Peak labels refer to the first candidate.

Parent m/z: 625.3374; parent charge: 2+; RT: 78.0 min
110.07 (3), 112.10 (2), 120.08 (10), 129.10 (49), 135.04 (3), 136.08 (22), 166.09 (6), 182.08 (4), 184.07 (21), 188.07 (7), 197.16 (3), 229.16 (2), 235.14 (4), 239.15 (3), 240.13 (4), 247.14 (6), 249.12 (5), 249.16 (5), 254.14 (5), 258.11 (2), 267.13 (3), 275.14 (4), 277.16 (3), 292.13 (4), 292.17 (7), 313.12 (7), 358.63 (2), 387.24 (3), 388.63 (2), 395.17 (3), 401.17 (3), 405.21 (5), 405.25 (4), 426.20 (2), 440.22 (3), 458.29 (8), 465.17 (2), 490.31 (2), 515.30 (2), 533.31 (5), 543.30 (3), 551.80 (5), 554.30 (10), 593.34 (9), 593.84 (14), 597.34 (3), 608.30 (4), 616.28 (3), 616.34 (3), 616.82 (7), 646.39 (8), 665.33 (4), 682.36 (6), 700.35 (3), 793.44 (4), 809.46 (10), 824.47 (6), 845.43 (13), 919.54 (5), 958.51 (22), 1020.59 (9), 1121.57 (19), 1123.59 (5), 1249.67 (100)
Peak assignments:
166.09 y1
313.12 y2
426.20 y3
554.30 y4
682.36 y5
845.43 y6
958.51 y7
1121.57 y8
292.17 b2
405.25 b3
824.47 b6
249.12 y2-CH4SO
490.31 y4-CH4SO
665.33 y5-NH3
275.14 b2-NH3
387.24 b3-H2O
919.54 b7-H2O
1020.59 b8-CH4SO
593.34 precursor-CH4SO(2+)
616.34 precursor-H2O(2+)
616.82 precursor-NH3(2+)
1249.67 precursor
405.21 internal LYQ
440.22 internal YLY
533.31 internal LYQK
120.08 imm F
136.08 imm Y
Likeliest peptide: KYLYQKIM(ox)F [confident]
Modified residues: oxidation on M8
Formula: C61H92N12O14S
Bonds covered: 8 of 8
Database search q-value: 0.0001
Protein: Pescadillo homolog (PES1, O00541)
Protein's organism: Homo sapiens

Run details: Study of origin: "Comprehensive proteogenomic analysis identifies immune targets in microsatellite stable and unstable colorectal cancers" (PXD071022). Sample origin: Homo sapiens. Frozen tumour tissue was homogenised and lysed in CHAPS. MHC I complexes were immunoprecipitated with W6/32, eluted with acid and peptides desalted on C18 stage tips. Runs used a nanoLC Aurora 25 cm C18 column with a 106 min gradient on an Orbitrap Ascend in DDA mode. The sample: material: primary tumor tissue (sigmoid colon); clinical group: colon adenocarcinoma; extract: HLA class I peptides (W6/32 immunoprecipitation). Digestion: none; peptides measured without protease treatment. Mass spectrometer used: Orbitrap Ascend.